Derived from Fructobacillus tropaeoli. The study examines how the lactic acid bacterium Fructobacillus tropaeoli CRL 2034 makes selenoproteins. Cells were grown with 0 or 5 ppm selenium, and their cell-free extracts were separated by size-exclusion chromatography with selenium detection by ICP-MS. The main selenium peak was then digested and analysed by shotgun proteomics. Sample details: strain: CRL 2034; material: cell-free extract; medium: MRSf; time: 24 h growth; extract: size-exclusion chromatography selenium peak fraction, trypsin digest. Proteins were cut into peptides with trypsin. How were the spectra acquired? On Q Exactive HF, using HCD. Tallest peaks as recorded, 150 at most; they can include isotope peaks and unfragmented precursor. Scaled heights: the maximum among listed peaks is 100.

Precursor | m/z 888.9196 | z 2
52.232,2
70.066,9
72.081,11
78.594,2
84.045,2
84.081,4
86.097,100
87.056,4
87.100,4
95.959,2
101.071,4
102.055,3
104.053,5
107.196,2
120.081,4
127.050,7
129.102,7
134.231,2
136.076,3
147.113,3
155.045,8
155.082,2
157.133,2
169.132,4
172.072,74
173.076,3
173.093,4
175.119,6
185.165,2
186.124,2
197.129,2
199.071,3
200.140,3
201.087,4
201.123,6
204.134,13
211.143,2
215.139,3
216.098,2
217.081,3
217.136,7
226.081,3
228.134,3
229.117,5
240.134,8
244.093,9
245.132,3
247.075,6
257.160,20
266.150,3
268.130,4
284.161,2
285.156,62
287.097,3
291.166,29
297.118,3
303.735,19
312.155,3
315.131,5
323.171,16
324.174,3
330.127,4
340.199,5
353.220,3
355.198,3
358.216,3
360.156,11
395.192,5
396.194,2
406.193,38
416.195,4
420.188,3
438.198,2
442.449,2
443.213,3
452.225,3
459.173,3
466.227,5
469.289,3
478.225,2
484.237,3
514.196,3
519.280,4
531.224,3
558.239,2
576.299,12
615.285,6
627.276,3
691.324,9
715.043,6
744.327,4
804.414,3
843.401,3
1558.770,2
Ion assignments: 147.113 (y1) | 204.134 (y2) | 291.166 (y3) | 406.193 (y4) | 519.280 (y5) | 576.299 (y6) | 691.324 (y7) | 804.414 (y8) | 172.072 (b2) | 285.156 (b3) | 416.195 (b4) | 531.224 (b5) | 129.102 (y1-H2O) | 186.124 (y2-H2O) | 155.045 (b2-NH3) | 268.130 (b3-NH3) | 514.196 (b5-NH3) | 627.276 (b6-NH3) | 257.160 (a3) | 200.140 (int NL-CO) | 201.123 (int DI-CO) | 217.136 (int LM-CO) | 228.134 (int NL) | 229.117 (int DI) | 245.132 (int LM) | 247.075 (int MD) | 330.127 (int DDV) | 360.156 (int LMD) | 443.213 (int IDDV) | 459.173 (int DIDD) | 72.081 (immonium V) | 84.081 (immonium K-NH3) | 86.097 (immonium L/I) | 87.056 (immonium N) | 104.053 (immonium M) | 87.100 (immonium L/I 13C) | 173.076 (b2 13C)
Interpretation: GNLMDIDDVIDGLN[Deamidated]SGK
Confidence: very strong, 99%
Modified residues: deamidation on N14
Monoisotopic mass: 1775.8247 Da
Matched intensity: 68%
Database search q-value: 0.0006